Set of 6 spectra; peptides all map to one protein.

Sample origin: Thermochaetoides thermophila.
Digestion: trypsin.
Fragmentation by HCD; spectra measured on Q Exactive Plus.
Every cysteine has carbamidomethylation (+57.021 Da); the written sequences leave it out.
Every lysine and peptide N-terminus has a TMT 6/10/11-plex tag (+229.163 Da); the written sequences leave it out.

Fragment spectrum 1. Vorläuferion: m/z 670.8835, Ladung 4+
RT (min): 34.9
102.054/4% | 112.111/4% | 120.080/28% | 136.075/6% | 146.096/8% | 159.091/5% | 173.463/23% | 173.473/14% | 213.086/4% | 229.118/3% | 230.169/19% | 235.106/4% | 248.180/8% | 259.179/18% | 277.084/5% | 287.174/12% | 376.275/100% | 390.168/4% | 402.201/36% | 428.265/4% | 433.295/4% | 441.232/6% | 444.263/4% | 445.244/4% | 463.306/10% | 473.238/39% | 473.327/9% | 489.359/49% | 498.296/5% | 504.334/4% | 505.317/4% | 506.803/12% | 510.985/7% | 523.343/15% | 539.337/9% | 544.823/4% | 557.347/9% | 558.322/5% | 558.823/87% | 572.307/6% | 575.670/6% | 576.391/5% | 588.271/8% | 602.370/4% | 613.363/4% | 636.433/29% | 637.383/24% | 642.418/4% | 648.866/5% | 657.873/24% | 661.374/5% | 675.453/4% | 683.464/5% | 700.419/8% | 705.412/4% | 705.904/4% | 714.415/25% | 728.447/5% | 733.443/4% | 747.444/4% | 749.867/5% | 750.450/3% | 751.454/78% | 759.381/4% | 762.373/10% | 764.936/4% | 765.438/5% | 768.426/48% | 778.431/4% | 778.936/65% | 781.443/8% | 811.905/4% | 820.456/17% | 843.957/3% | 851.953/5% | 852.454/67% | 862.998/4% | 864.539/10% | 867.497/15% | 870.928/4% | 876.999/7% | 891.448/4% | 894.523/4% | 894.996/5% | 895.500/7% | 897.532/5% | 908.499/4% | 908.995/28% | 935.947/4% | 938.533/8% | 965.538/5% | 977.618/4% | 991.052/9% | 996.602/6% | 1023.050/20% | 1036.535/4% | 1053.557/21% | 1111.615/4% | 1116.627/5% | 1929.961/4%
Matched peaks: 376.275 -> y1 +K, 489.359 -> y2 +L, 636.433 -> y3 +F, 751.454 -> y4 +D, 864.539 -> y5 +L, 977.618 -> y6 +L, 759.381 -> b5, 558.823 -> b6^2 +K, 657.873 -> b8^2 +PT, 714.415 -> b9^2 +L, 778.936 -> b10^2 +E, 852.454 -> b11^2 +M[Oxidation], 908.995 -> b12^2 +L, 965.538 -> b13^2 +L, 1023.050 -> b14^2 +D, 733.443 -> y4-18, 648.866 -> b8-18^2, 705.412 -> b9-18^2, 705.904 -> b9-17^2, 229.118 -> internal LD, 277.084 -> internal EM[Oxidation], 390.168 -> internal LEM[Oxidation], 441.232 -> internal PTLE, 588.271 -> internal PTLEM[Oxidation], 102.054 -> imm E, 120.080 -> imm F, 230.169 -> tag ion
Candidates, best first:
- QTGNEKPTLEM[Oxidation]LLDFLK [0.99]

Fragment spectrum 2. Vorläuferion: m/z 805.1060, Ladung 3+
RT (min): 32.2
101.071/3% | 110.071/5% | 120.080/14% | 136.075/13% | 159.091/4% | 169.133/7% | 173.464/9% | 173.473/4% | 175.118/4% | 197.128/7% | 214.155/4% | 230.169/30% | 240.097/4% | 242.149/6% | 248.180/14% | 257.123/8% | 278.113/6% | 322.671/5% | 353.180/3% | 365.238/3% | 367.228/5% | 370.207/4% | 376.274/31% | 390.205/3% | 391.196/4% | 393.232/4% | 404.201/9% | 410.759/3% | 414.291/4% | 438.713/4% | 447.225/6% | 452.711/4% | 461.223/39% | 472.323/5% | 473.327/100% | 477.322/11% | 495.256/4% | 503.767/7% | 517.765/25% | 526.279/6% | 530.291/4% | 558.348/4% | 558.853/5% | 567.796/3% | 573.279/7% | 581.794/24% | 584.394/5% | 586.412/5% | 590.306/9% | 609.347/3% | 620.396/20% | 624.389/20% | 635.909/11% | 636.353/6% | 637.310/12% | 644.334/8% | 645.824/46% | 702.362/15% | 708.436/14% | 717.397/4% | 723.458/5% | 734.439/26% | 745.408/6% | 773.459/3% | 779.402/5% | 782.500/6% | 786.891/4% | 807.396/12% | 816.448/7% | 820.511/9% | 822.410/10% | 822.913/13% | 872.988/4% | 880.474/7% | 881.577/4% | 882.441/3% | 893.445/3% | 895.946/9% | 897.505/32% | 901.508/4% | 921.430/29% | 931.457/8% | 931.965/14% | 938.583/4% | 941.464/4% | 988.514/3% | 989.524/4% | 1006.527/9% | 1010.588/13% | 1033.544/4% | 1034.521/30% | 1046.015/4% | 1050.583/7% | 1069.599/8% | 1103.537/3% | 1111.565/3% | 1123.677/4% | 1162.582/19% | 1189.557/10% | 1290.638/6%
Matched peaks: 376.274 -> y1 +K, 473.327 -> y2 +P, 620.396 -> y3 +F, 734.439 -> y4 +N, 897.505 -> y5 +Y, 1010.588 -> y6 +L, 1123.677 -> y7 +L, 367.228 -> b1 +H, 530.291 -> b2 +Y, 644.334 -> b3 +N, 322.671 -> b3^2, 807.396 -> b4 +Y, 404.201 -> b4^2, 461.223 -> b5^2 +N, 1034.521 -> b6 +I, 517.765 -> b6^2, 1162.582 -> b7 +Q, 581.794 -> b7^2, 1290.638 -> b8 +Q, 645.824 -> b8^2, 702.362 -> b9^2 +L, 880.474 -> y5-17, 452.711 -> b5-17^2, 573.279 -> b7-17^2, 637.310 -> b8-17^2, 779.402 -> a4, 1006.527 -> a6, 214.155 -> internal IQ-28, 242.149 -> internal IQ, 257.123 -> internal QQ, 278.113 -> internal YN, 370.207 -> internal IQQ, 391.196 -> internal YNI, 101.071 -> imm Q, 110.071 -> imm H, 120.080 -> imm F, 136.075 -> imm Y, 230.169 -> tag ion
Candidates, best first:
- HYNYNIQQLLYNFPK [0.99]

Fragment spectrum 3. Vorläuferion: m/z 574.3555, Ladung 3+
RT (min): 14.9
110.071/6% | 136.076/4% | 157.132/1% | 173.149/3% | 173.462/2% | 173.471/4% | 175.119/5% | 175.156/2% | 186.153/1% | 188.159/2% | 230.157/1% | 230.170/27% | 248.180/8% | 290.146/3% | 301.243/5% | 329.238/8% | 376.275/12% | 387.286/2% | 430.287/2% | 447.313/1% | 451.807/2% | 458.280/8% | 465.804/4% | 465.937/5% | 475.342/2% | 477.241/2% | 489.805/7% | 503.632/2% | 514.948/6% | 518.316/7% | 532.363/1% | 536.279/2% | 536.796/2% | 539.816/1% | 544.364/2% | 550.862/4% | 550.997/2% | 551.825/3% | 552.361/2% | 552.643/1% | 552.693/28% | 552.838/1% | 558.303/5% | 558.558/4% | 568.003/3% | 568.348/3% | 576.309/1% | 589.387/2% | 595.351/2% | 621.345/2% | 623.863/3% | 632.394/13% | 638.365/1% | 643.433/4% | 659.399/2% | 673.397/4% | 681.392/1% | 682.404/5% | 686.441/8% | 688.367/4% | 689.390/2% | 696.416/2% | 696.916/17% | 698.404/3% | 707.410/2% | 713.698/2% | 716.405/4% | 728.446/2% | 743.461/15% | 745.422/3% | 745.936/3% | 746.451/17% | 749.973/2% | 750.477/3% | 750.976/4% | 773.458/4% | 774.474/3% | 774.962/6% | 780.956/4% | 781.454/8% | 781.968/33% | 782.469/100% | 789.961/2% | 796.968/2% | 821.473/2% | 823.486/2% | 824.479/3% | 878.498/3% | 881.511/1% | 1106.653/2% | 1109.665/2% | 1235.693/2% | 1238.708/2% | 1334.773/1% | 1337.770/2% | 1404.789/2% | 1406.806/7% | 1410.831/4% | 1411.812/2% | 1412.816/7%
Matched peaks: 376.275 -> y1 +K, 475.342 -> y2 +V, 532.363 -> y3 +G, 589.387 -> y4 +G, 686.441 -> y5 +P, 743.461 -> y6 +G, 550.862 -> y7^2 +K, 632.394 -> y8^2 +Y, 696.916 -> y9^2 +E, 329.238 -> b1 +V, 458.280 -> b2 +E, 621.345 -> b3 +Y, 489.805 -> b4^2 +K, 518.316 -> b5^2 +G, 595.351 -> b7^2 +PG, 623.863 -> b8^2 +G, 673.397 -> b9^2 +V, 301.243 -> a1, 430.287 -> a2, 568.348 -> parent-18^3, 136.076 -> imm Y, 230.170 -> tag ion
Candidates, best first:
- VEYKGPGGVK [0.99]

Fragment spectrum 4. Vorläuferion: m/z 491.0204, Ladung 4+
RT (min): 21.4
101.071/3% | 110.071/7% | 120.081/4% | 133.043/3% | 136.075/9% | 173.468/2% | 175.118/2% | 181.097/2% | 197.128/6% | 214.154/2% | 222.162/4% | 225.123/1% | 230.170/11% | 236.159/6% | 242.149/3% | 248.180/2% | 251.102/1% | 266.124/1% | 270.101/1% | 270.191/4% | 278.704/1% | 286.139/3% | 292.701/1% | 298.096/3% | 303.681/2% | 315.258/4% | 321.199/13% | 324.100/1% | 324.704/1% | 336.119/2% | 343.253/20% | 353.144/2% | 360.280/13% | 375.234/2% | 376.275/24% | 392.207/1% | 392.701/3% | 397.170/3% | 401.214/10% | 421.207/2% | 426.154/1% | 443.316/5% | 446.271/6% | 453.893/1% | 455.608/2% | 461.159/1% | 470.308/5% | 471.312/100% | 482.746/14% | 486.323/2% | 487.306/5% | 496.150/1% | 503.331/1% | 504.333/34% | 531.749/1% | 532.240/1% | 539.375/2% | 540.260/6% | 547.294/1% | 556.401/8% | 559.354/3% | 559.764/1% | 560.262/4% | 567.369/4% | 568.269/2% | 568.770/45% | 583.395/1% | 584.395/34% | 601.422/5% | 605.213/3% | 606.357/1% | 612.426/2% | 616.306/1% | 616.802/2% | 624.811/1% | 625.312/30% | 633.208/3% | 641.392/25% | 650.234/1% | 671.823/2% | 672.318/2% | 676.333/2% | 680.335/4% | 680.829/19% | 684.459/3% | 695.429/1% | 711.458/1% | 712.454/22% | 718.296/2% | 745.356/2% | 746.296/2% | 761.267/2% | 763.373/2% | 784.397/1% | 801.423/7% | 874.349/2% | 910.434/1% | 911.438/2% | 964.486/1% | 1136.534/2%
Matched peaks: 376.275 -> y1 +K, 504.333 -> y2 +Q, 641.392 -> y3 +H, 321.199 -> y3^2, 801.423 -> y4 +C, 401.214 -> y4^2, 964.486 -> y5 +Y, 482.746 -> y5^2, 540.260 -> y6^2 +D, 1136.534 -> y7 +G, 568.770 -> y7^2, 625.312 -> y8^2 +I, 343.253 -> b1 +L, 471.312 -> b2 +Q, 584.395 -> b3 +I, 712.454 -> b4 +Q, 486.323 -> y2-18, 487.306 -> y2-17, 784.397 -> y4-17, 392.701 -> y4-17^2, 531.749 -> y6-17^2, 559.764 -> y7-18^2, 560.262 -> y7-17^2, 616.306 -> y8-18^2, 616.802 -> y8-17^2, 680.335 -> y9-18^2, 680.829 -> y9-17^2, 567.369 -> b3-17, 695.429 -> b4-17, 315.258 -> a1, 443.316 -> a2, 556.401 -> a3, 684.459 -> a4, 214.154 -> internal QI-28, 242.149 -> internal QI, 266.124 -> internal HQ, 270.101 -> internal CH-28, 286.139 -> internal IGD, 298.096 -> internal CH, 324.100 -> internal YC, 336.119 -> internal GDY, 426.154 -> internal CHQ, 461.159 -> internal YCH, 496.150 -> internal GDYC, 101.071 -> imm Q, 110.071 -> imm H, 133.043 -> imm C(cam), 136.075 -> imm Y, 230.170 -> tag ion
Candidates, best first:
- LQIQIGDYCHQK [0.99]
Looks chimeric with: ESTESFIAISR, charge 3, m/z 490.26; its peaks: 175.118 -> y1, 375.234 -> y3, 446.271 -> y4, 547.294 -> b3, 559.354 -> y5, 676.333 -> b4, 910.434 -> b6

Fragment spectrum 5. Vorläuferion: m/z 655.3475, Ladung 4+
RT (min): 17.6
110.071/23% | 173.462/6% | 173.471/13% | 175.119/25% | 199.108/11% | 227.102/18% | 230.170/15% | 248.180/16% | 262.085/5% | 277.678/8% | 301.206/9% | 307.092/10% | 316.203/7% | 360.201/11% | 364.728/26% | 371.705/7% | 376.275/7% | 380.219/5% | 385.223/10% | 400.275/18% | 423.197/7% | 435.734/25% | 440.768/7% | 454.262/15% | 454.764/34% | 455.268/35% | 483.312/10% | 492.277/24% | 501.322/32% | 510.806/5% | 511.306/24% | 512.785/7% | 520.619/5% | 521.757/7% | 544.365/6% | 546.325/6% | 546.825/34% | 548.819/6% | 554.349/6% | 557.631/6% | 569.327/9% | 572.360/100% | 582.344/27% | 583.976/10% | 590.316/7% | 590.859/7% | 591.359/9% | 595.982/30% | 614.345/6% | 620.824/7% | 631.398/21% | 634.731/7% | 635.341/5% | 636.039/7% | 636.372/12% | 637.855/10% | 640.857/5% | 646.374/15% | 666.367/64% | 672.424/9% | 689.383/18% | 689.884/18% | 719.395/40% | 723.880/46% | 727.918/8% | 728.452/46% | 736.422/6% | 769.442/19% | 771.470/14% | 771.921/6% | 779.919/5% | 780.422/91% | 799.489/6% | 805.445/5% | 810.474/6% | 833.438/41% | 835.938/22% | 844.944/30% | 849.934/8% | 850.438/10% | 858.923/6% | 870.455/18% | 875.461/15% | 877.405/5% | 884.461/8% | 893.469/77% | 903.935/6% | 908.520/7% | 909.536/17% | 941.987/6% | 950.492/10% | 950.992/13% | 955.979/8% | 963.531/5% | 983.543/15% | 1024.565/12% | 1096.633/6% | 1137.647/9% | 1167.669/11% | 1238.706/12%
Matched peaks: 175.119 -> y1 +R, 810.474 -> y4 +YKD, 909.536 -> y5 +V, 455.268 -> y5^2, 1024.565 -> y6 +D, 512.785 -> y6^2, 1137.647 -> y7 +I, 569.327 -> y7^2, 637.855 -> y8^2 +H, 666.367 -> y9^2 +G, 723.880 -> y10^2 +D, 780.422 -> y11^2 +L, 520.619 -> y11^3, 844.944 -> y12^2 +E, 893.469 -> y13^2 +P, 595.982 -> y13^3, 950.492 -> y14^2 +N, 301.206 -> b1 +A, 400.275 -> b2 +V, 501.322 -> b3 +T, 572.360 -> b4 +A, 719.395 -> b5 +M[Oxidation], 833.438 -> b6 +N, 835.938 -> y12-18^2, 884.461 -> y13-18^2, 483.312 -> b3-18, 554.349 -> b4-18, 769.442 -> b6-64, 544.365 -> a4, 805.445 -> a6, 199.108 -> internal PE-28, 227.102 -> internal PE, 262.085 -> internal M[Oxidation]N, 423.197 -> internal LDGH, 110.071 -> imm H, 230.170 -> tag ion, 950.992 -> y14^2 isotope
Candidates, best first:
- AVTAM[Oxidation]NPELDGHIDVYKDR [0.99]
Looks chimeric with: QQQQQLLAAPPGTK, charge 3, m/z 656.06; its peaks: 376.275 -> y1, 614.345 -> b3, 631.398 -> y4, 728.452 -> y5, 799.489 -> y6, 983.543 -> b6, 1096.633 -> b7, 1167.669 -> b8, 1238.706 -> b9

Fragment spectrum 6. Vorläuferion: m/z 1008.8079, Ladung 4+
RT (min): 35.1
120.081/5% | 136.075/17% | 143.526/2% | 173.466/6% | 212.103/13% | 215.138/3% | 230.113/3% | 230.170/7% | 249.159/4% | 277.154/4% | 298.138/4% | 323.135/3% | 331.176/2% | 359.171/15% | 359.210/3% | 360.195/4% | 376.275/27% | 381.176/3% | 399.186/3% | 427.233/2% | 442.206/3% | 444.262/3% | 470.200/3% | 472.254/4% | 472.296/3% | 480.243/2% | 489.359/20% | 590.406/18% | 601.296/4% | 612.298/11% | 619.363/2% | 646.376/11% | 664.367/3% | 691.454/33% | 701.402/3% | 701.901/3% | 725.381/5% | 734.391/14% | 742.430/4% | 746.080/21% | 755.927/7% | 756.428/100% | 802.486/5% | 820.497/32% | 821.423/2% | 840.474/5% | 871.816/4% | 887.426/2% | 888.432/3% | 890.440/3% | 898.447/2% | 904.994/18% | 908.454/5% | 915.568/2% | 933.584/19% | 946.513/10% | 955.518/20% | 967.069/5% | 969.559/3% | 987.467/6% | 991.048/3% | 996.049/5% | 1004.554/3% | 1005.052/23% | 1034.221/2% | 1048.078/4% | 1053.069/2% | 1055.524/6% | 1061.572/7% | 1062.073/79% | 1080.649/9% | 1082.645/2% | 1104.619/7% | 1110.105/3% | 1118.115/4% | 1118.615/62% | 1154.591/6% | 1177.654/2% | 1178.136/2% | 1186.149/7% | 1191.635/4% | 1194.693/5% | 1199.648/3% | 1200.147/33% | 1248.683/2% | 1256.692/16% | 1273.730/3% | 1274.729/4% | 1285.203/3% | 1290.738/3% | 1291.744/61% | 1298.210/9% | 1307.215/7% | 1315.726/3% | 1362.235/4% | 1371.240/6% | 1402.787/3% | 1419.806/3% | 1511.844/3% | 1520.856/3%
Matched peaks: 376.275 -> y1 +K, 489.359 -> y2 +L, 590.406 -> y3 +T, 691.454 -> y4 +T, 820.497 -> y5 +E, 933.584 -> y6 +L, 1080.649 -> y7 +F, 1194.693 -> y8 +N, 1291.744 -> y9 +P, 646.376 -> y9^2, 1419.806 -> y10 +Q, 1520.856 -> y11 +T, 359.210 -> b1 +E, 472.296 -> b2 +L, 619.363 -> b3 +F, 734.391 -> b4 +D, 821.423 -> b5 +S, 908.454 -> b6 +S, 1055.524 -> b7 +F, 1154.591 -> b8 +V, 1511.844 -> b9 +K, 756.428 -> b9^2, 840.474 -> b11^2 +PA, 904.994 -> b12^2 +E, 955.518 -> b13^2 +T, 1005.052 -> b14^2 +V, 1062.073 -> b15^2 +N, 1118.615 -> b16^2 +L, 1200.147 -> b17^2 +Y, 1256.692 -> b18^2 +L, 1307.215 -> b19^2 +T, 1371.240 -> b20^2 +Q, 802.486 -> y5-18, 915.568 -> y6-18, 1177.654 -> y8-17, 1273.730 -> y9-18, 1274.729 -> y9-17, 1402.787 -> y10-17, 701.402 -> y10-18^2, 890.440 -> b6-18, 946.513 -> b13-18^2, 996.049 -> b14-18^2, 1053.069 -> b15-18^2, 1110.105 -> b16-17^2, 1191.635 -> b17-17^2, 1298.210 -> b19-18^2, 1362.235 -> b20-18^2, 1004.554 -> parent-17^4, 212.103 -> internal PN, 215.138 -> internal LT, 230.113 -> internal TQ, 249.159 -> internal LY-28, 277.154 -> internal LY, 298.138 -> internal PAE, 359.171 -> internal PNF, 399.186 -> internal PAET, 472.254 -> internal PNFL, 601.296 -> internal PNFLE, 612.298 -> internal PAETVN, 120.081 -> imm F, 136.075 -> imm Y, 230.170 -> tag ion, 701.901 -> y10-18^2 isotope
Candidates, best first:
- ELFDSSFVKPAETVNLYLTQPNFLETTLK [0.99]

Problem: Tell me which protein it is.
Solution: peptidylprolyl isomerase (CTHT_0030680, G0S447, Chaetomium thermophilum).

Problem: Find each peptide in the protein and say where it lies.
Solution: LQIQIGDYCHQK (297-308), AVTAMNPELDGHIDVYKDR (655-673), ELFDSSFVKPAETVNLYLTQPNFLETTLK (772-800), QTGNEKPTLEMLLDFLK (801-817), HYNYNIQQLLYNFPK (838-852), VEYKGPGGVK (1070-1079).

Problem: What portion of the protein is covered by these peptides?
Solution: 9% coverage, from 102 of 1181 residues.